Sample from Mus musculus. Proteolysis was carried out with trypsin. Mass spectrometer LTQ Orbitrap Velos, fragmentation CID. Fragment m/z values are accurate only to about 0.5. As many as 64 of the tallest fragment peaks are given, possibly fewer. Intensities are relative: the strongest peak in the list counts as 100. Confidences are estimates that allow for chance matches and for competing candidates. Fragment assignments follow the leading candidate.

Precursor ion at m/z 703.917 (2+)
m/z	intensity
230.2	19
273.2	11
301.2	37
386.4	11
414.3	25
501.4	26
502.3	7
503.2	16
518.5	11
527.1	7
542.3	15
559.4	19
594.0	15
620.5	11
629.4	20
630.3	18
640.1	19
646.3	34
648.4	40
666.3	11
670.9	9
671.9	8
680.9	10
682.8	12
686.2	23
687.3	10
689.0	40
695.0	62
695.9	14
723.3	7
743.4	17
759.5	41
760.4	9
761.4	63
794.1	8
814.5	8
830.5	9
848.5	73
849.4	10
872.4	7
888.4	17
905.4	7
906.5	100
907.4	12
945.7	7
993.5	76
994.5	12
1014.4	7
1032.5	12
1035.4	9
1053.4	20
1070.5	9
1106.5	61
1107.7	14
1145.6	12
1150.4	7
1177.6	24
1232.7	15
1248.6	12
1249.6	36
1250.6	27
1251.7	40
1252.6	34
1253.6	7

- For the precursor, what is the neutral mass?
  First m/z − 1.00728, then × 2: 1405.819 Da.

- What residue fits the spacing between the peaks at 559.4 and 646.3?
  The spacing of 86.9 matches serine (S), whose residue mass is 87.0.

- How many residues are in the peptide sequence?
  11 amino acid residues.

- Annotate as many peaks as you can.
  559.4 y5 | 646.3 y6 +S | 759.5 y7 +L | 906.5 y8 +F | 993.5 y9 +S | 1106.5 y10 +L | 301.2 b1 +(tmt)-A | 414.3 b2 +L | 501.4 b3 +S | 648.4 b4 +F | 761.4 b5 +L | 848.5 b6 +S | 945.7 b7 +P | 1032.5 b8 +S | 1145.6 b9 +L | 1232.7 b10 +S | 542.3 y5-NH3 | 743.4 b5-H2O | 830.5 b6-H2O | 1014.4 b8-H2O | 273.2 a1 | 386.4 a2 | 620.5 a4 | 695.0 parent-H2O^2 | 502.3 b3 isotope | 760.4 y7 isotope | 849.4 b6 isotope | 907.4 y8 isotope | 994.5 y9 isotope | 1107.7 y10 isotope

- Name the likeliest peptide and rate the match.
    (tmt)-ALSFLSPSLSR 99%

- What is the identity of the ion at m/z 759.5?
  m/z 759.5 is y7: the last 7 residues (LSPSLSR), charge 1+.